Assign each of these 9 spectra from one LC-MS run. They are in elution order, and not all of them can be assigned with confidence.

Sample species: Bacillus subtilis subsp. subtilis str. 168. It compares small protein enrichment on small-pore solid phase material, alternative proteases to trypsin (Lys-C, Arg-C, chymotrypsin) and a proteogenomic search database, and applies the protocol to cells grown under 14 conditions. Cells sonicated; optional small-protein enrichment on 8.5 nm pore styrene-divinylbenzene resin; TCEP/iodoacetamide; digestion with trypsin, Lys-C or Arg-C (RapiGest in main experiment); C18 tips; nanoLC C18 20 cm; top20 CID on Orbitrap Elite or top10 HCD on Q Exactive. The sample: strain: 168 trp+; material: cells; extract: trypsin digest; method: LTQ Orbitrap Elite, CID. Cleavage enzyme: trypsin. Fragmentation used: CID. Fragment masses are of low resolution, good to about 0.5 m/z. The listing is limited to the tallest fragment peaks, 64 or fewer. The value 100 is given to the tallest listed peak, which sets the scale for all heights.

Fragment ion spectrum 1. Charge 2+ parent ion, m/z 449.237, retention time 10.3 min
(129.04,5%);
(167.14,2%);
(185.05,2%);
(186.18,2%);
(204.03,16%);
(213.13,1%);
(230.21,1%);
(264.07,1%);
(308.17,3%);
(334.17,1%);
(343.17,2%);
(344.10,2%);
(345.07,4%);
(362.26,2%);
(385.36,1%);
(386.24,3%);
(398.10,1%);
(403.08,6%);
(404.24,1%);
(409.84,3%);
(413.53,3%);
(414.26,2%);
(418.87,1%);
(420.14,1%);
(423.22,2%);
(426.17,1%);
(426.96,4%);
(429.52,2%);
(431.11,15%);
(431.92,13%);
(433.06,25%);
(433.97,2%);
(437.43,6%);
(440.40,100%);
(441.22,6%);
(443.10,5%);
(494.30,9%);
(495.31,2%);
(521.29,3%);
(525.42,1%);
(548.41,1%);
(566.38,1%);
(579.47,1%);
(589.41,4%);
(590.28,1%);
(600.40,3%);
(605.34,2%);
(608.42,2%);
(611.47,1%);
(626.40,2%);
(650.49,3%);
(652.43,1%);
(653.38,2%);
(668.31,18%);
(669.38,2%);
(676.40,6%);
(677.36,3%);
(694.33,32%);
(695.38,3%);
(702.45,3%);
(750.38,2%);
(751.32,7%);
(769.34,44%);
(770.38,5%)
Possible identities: {"KTFTTN(deam)GK": "confident, 99%"}
Modifications: deamidation on N6
Calculated monoisotopic mass: 896.4603 Da
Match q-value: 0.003
Order not shown by the fragments: T4-N6, G7-K8
Fragment assignments: precursor-H2O^2 (440.40) | y7 (769.34) | b6 (694.33) | y6 (668.31) | y2 (204.03) | b6-H2O (676.40) | y4-NH3 (403.08) | y7+i (770.38) | y1-H2O (129.04) | y5 (521.29) | b6+i (695.38) | y2-H2O (186.18) | y6+i (669.38) | y4-NH3+i (404.24)

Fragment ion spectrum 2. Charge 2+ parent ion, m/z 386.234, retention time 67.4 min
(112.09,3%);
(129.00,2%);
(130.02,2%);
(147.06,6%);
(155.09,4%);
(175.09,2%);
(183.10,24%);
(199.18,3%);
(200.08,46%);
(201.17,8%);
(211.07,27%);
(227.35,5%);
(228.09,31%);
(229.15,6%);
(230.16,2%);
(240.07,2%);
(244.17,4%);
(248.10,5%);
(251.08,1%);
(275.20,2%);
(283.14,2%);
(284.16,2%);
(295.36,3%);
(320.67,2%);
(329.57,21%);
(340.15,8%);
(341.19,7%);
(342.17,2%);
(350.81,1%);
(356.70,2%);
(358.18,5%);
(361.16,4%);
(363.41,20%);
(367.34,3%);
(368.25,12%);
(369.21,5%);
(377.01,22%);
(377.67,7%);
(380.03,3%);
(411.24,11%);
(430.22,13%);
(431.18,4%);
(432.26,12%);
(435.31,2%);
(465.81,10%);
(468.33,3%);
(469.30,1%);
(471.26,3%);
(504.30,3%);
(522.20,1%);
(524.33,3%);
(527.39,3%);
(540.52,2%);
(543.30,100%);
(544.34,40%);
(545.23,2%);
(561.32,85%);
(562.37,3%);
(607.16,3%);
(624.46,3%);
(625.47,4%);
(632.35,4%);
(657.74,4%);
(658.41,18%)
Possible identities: {"(+26)-LAEALTK": "leaning, 70%"}
Fragment assignments: y5 (561.32) | b2 (211.07) | a2 (183.10) | precursor-H2O^2 (377.01) | y4 (432.26) | b4 (411.24) | b3 (340.15) | y1 (147.06) | y2 (248.10) | y6 (632.35) | b6 (625.47) | y3 (361.16) | y5+i (562.37) | b5 (524.33) | a1 (112.09) | y1-NH3 (130.02)

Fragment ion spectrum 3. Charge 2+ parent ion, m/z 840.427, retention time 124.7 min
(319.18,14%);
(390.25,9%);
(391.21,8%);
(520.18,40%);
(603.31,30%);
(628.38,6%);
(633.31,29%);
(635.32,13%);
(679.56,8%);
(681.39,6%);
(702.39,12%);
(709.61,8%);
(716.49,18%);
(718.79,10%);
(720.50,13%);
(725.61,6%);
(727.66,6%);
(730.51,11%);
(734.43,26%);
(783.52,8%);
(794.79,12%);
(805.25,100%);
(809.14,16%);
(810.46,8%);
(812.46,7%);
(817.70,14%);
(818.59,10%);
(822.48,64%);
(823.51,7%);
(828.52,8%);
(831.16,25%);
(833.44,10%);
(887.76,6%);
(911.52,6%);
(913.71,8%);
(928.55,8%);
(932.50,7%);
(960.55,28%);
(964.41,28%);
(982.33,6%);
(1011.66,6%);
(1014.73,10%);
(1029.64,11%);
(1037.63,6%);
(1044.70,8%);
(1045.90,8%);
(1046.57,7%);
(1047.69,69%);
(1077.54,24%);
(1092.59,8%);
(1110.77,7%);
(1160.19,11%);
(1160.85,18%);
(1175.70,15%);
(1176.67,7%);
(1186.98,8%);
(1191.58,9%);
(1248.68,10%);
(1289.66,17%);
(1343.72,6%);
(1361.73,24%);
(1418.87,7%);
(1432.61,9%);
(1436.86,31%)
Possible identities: {"(cam)-SVFEISDEINGLATK": "leaning, 75%"}
Fragment assignments: y10 (1047.69) | b4 (520.18) | y13 (1436.86) | y6 (603.31) | b5 (633.31) | y9 (960.55) | b8 (964.41) | b12 (1361.73) | b9 (1077.54) | y7 (716.49) | y11 (1160.85) | y12 (1289.66) | y3 (319.18) | b6 (720.50) | b6-H2O (702.39) | y10-H2O (1029.64) | b11 (1248.68) | b10 (1191.58) | b13 (1432.61) | y8-NH3 (828.52) | y13-H2O (1418.87) | b12-H2O (1343.72)

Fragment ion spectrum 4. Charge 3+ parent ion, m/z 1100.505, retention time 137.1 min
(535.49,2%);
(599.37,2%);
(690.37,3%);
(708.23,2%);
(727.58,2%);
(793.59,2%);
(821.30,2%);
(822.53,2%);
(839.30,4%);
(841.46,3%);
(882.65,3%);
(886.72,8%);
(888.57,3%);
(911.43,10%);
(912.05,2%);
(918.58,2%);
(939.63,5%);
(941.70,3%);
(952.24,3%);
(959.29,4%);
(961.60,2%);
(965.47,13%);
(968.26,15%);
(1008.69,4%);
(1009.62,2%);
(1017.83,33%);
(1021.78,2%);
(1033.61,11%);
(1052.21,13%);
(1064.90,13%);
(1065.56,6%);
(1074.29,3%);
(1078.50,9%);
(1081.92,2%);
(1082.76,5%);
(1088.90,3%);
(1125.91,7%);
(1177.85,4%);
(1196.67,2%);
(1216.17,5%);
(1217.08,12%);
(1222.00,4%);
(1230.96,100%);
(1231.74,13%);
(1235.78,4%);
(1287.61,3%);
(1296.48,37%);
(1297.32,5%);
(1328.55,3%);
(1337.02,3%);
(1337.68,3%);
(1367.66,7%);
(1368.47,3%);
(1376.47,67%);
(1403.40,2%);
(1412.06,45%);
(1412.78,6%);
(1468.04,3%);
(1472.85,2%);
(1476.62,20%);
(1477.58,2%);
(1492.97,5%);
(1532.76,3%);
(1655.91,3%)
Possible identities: {"EAFEAC(cam)MPIFSLMGENIQYQ(deam)GPAGSGQHTK": "leaning, 80%"}
Fragment assignments: y23^2 (1230.96) | y25^2 (1376.47) | y26^2 (1412.06) | y24^2 (1296.48) | y27^2 (1476.62) | y10 (939.63) | b7 (839.30) | b6 (708.23) | b10 (1196.67) | y14 (1472.85)

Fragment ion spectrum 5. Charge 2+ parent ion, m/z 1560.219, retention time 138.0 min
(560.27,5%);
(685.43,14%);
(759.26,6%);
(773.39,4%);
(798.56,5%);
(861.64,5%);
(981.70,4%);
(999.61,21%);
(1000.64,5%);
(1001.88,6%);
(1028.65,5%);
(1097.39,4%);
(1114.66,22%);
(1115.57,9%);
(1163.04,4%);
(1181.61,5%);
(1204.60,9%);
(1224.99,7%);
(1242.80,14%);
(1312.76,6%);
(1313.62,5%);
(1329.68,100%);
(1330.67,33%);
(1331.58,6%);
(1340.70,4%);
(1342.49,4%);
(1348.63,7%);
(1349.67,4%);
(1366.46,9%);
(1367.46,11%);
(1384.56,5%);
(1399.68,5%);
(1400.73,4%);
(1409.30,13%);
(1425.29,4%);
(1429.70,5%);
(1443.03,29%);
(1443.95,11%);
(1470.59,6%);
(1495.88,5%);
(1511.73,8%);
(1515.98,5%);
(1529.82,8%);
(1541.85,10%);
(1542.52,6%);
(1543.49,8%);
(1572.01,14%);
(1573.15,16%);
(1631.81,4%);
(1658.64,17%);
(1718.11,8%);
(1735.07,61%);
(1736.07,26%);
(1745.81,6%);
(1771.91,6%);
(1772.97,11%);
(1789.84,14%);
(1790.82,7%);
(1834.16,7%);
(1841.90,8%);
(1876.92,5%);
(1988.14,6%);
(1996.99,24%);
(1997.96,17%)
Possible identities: {"WDQTYTPDDYVYEISQDNSLSNVPLR isolated at M+1": "confident, 99%"}
Modifications: none
Calculated monoisotopic mass: 3117.4203 Da
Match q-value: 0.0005
Order not shown by the fragments: W1-D2, Q3-D9, N18-S19, S21-R26
Fragment assignments: y12 (1329.68) | y15 (1735.07) | y12+i (1330.67) | y13 (1443.03) | y15+i (1736.07) | y17 (1996.99) | y10 (1114.66) | y9 (999.61) | y17+i (1997.96) | b13-H2O (1658.64) | y14+i (1573.15) | y6 (685.43) | y14 (1572.01) | b14 (1789.84) | y11 (1242.80) | y24^2 (1409.30) | b14-NH3 (1772.97) | b11-NH3 (1367.46) | y13+i (1443.95) | y10+i (1115.57) | b11-H2O (1366.46) | b12-H2O (1529.82) | y16 (1834.16) | b14+i (1790.82) | y12-NH3 (1312.76) | b14-H2O (1771.91) | b11 (1384.56) | y9+i (1000.64) | b15 (1876.92) | y7 (798.56) | y12-NH3+i (1313.62) | y9-H2O (981.70)

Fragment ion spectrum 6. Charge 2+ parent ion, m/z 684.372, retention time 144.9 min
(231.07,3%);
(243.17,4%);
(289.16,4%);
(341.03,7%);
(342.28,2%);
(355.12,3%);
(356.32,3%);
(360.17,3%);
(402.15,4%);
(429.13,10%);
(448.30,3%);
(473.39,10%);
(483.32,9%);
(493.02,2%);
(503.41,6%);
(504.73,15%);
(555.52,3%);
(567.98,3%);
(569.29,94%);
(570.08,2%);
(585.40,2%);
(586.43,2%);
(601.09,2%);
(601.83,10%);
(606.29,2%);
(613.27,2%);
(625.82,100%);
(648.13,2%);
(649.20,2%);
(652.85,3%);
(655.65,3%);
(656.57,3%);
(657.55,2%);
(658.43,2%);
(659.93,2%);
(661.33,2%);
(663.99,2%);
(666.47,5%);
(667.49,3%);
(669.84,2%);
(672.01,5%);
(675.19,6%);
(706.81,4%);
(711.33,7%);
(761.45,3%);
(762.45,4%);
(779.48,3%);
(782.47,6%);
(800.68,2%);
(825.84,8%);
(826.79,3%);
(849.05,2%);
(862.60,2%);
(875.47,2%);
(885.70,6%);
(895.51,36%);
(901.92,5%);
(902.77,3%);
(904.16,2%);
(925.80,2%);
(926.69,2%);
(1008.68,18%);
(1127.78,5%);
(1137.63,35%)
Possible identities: {"(+26)-RGDGAPMAIIELV": "leaning, 75%"}
Fragment assignments: b12^2 (625.82) | b11^2 (569.29) | b9 (895.51) | b11 (1137.63) | b10 (1008.68) | b10^2 (504.73) | y4 (473.39) | b5 (483.32) | b7 (711.33) | y8 (885.70) | b8 (782.47) | b3 (355.12) | y3 (360.17) | y3-H2O (342.28)

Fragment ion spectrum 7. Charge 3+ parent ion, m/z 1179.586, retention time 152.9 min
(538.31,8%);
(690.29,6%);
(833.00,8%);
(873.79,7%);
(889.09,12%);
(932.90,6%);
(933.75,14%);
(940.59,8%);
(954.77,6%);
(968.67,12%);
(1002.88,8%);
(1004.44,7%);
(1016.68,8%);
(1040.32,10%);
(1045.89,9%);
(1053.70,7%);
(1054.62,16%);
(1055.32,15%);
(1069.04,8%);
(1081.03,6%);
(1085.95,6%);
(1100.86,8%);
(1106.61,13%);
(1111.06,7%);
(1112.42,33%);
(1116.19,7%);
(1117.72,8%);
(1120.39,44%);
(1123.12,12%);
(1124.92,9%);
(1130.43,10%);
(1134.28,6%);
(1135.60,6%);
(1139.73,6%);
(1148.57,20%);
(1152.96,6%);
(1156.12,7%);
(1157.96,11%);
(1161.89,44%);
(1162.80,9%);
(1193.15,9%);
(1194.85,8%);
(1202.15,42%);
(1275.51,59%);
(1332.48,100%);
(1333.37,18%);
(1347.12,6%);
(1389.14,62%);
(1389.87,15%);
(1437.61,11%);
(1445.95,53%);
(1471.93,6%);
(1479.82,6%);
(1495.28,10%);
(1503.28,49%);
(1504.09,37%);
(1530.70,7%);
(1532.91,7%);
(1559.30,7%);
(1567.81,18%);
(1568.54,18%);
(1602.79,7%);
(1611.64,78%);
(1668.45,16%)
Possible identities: {"TTISENNLN(deam)FYMTAAAELLEDHDAVTVVAAAIK": "doubtful, 25%", "TTISEN(deam)NLNFYMTAAAELLEDHDAVTVVAAAIK": "doubtful, 5%"}
Fragment assignments (first sequence): y25^2 (1332.48) | y30^2 (1611.64) | y26^2 (1389.14) | y24^2 (1275.51) | y27^2 (1445.95) | y28^2 (1503.28) | y22^2 (1120.39) | y31^3 (1112.42) | y29^2 (1567.81) | b29^2 (1568.54) | y21^2 (1054.62) | y19^2 (968.67) | y16^2 (833.00) | y12 (1194.85) | y22-H2O^2 (1111.06) | b28^2 (1532.91) | b13 (1530.70) | b10 (1135.60) | y18^2 (932.90)

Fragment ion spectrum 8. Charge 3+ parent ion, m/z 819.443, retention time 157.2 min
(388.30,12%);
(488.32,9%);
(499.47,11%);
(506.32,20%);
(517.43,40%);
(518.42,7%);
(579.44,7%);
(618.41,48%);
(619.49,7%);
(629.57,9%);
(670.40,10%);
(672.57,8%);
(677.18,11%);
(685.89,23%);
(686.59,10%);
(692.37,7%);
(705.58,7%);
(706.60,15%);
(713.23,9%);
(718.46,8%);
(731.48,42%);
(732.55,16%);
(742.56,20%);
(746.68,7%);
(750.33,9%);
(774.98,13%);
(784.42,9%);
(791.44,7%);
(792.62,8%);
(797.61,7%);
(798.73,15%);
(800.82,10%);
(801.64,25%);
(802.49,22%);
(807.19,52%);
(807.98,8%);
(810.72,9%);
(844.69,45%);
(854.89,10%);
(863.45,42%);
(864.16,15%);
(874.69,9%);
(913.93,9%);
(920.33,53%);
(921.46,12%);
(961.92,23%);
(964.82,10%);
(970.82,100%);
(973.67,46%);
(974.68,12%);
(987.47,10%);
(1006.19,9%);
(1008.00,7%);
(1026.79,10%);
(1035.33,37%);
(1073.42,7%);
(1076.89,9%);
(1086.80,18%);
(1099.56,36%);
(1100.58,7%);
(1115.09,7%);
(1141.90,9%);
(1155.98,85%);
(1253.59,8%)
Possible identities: {"KDGEVTDEILQAALEIITEQLK": "confident, 99%"}
Modifications: none
Calculated monoisotopic mass: 2455.3058 Da
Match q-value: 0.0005
Order not shown by the fragments: K1-V5, T6-I9, L10-A12
Fragment assignments: b18^2 (970.82) | b21^2 (1155.98) | b17^2 (920.33) | b15^2 (807.19) | y5 (618.41) | y8 (973.67) | y7 (844.69) | y6 (731.48) | b16^2 (863.45) | y4 (517.43) | b19^2 (1035.33) | b20^2 (1099.56) | b13^2 (685.89) | b14^2 (742.56) | y9 (1086.80) | y6+i (732.55) | y8+i (974.68) | y3 (388.30) | y4-H2O (499.47) | b13-H2O^2 (677.18) | b9 (987.47) | y17^2 (964.82) | y10^2 (579.44) | y4+i (518.42) | y5+i (619.49)

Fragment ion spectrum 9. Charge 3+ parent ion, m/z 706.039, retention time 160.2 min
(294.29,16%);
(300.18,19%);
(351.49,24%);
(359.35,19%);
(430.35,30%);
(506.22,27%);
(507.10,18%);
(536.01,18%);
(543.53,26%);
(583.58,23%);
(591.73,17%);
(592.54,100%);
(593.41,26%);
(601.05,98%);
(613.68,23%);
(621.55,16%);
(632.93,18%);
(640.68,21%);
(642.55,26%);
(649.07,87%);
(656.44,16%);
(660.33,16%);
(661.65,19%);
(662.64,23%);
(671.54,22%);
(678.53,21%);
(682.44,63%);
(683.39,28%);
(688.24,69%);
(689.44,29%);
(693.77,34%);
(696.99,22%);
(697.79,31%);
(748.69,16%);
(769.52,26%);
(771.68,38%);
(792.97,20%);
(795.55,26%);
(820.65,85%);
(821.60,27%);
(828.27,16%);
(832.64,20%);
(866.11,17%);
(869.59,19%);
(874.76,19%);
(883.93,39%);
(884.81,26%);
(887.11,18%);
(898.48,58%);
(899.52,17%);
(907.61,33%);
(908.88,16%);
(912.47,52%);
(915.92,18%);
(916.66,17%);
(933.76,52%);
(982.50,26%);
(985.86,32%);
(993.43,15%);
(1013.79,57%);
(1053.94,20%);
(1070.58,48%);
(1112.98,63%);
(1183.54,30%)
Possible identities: {"(+26)-IYYTDSFPGIILDQLGFK": "fairly confident, 85%"}
Modifications: an acetaldehyde adduct on the N-terminus
Calculated monoisotopic mass: 2115.0928 Da
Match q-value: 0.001
Order not shown by the fragments: I1-Y2, Y3-D5, L12-D13, Q14-L15
Fragment assignments: y5 (592.54) | y11^2 (601.05) | b11^2 (649.07) | y7 (820.65) | b5 (682.44) | b8 (1013.79) | y8 (933.76) | b9 (1070.58) | b15^2 (883.93) | y16^2 (907.61) | b17^2 (985.86) | b10 (1183.54) | b5+i (683.39) | y7+i (821.60) | y5+i (593.41) | b6 (769.52) | y3 (351.49) | b10-H2O^2 (583.58) | b15-H2O^2 (874.76) | b9^2 (536.01) | b7 or y8-NH3 (916.66) | y2 (294.29)